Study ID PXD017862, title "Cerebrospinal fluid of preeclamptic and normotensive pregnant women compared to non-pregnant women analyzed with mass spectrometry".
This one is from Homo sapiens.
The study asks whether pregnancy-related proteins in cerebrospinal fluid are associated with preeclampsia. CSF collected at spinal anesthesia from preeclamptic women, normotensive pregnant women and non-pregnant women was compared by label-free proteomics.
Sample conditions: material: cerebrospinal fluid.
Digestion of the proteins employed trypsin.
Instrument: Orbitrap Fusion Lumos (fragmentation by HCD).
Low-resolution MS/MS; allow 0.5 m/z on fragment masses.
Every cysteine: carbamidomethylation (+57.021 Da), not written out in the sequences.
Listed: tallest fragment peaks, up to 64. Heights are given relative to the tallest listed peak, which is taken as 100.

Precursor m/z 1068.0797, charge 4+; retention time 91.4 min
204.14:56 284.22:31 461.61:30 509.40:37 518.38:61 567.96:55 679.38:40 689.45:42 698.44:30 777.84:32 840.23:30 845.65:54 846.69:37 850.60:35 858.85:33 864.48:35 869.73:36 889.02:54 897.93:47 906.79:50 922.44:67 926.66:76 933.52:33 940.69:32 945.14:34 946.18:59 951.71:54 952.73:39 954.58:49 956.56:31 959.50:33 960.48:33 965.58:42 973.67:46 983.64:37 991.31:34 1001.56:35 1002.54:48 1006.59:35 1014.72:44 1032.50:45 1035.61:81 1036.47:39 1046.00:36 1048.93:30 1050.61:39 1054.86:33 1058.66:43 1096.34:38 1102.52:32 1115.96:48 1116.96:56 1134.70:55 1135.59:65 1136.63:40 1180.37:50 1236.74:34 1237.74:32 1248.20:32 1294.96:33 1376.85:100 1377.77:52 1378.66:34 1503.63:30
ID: TIHLTMPQLVLQGSYDLQDLLAQAELPAILHTELNLQ[+0.9840]K (prob. 70%); TIHLTMPQLVLQGSYDLQDLLAQAELPAILHTELN[+0.9840]LQK (prob. 15%)
Species: Homo sapiens
Observed mass: 4268.290 Da
Interpreted peaks for the leading candidate: 983.64 [y8] | 1058.66 [y19++] | 1180.37 [y21++] | 1236.74 [y22++] | 1116.96 [y30+++] | 922.44 [b8] | 1035.61 [b9] | 518.38 [b9++] | 1134.70 [b10] | 567.96 [b10++] | 1503.63 [y27-NH3++] | 1036.47 [b9 M+1]